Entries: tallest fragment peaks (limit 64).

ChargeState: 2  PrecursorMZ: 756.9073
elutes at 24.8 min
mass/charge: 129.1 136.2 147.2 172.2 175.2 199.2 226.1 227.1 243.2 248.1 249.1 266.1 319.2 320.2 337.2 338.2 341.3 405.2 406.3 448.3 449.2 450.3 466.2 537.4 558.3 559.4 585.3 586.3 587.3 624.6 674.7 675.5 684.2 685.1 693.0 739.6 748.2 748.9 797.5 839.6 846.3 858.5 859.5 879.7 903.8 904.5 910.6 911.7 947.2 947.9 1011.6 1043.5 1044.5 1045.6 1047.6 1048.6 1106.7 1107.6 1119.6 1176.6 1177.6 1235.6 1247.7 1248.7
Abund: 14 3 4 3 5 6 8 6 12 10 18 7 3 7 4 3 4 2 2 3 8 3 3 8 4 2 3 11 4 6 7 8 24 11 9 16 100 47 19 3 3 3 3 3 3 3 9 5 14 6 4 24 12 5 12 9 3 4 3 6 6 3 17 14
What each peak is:
- y1 +K, 147.2
- y3 +FR, 450.3
- y4 +S, 537.4
- y6 +FL, 797.5
- y7 +I, 910.6
- y8 +H, 1047.6
- y9 +E, 1176.6
- y10 +A, 1247.7
- y10++, 624.6
- y11++ +H, 693.0
- b2 +QH, 266.1
- b3 +A, 337.2
- b4 +E, 466.2
- y1-H2O, 129.1
- b2-H2O, 248.1
- b2-NH3, 249.1
- b3-H2O, 319.2
- b3-NH3, 320.2
- b4-H2O, 448.3
- b4-NH3, 449.2
- b5-H2O, 585.3
- b5-NH3, 586.3
- b7-NH3, 846.3
- y11-H2O++ or b11++, 684.2
- parent-H2O++, 748.2
- b5-NH3 M+1, 587.3
- y7 M+1, 911.7
- y8 M+1, 1048.6
- y10 M+1, 1248.7
Candidate: QHAEHIFLSFRK (very strong)
Modified residues: none
Elemental formula: C70H105N21O17
Precursor mass error: +0.2 ppm
Explained intensity: 58%
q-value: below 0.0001
Protein match: Exportin-4 (XPO4, Q9C0E2)
Order taken from the database: F7-L8, F10-R11

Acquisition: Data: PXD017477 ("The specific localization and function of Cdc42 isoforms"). Sample organism: Homo sapiens. Experimental condition: strain: HEK; material: cell lysate; extract: GFP-Trap immunoprecipitation, on-bead trypsin/LysC digest; time: 2 days after transfection. Cleavage enzyme: trypsin. Recorded with HCD fragmentation (instrument: Orbitrap Fusion). MS2 resolution: low (0.5 m/z tolerance).